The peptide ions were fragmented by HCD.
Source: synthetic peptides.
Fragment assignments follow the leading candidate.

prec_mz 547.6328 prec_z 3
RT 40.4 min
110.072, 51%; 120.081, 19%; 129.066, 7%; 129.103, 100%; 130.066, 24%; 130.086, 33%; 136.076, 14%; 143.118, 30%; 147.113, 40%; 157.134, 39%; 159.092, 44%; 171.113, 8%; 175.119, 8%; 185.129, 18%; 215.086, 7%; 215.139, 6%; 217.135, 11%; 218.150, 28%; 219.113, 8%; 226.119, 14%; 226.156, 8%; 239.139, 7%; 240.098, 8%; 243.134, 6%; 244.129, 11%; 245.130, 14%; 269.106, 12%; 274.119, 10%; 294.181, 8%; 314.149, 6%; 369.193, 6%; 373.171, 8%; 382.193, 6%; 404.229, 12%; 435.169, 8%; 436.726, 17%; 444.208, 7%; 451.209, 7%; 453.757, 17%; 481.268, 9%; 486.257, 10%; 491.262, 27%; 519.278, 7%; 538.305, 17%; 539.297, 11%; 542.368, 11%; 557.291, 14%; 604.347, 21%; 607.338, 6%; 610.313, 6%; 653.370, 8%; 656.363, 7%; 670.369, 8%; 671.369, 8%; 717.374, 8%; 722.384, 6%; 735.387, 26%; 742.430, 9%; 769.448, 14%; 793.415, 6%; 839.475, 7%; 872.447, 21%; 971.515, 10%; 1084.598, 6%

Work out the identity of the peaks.
147.113	y1
218.150	y2
404.229	y3
491.262	y4
604.347	y5
735.387	y6
872.447	y7
436.726	y7++
971.515	y8
486.257	y8++
1084.598	y9
671.369	y11++
185.129	b2
557.291	b5
769.448	b7
453.757	b8++
519.278	b9++
129.103	y1-H2O
130.086	y1-NH3
717.374	y6-H2O
157.134	a2
215.139	internal-EL-CO
217.135	internal-MI-CO
243.134	internal-EL
244.129	internal-DK
245.130	internal-MI
269.106	internal-HM
274.119	internal-SW
373.171	internal-DKE
382.193	internal-HMI
444.208	internal-ADKE
110.072	imm H
159.092	imm W

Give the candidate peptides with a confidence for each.
LADKELVHMISWAK
How sure: very strong, 99%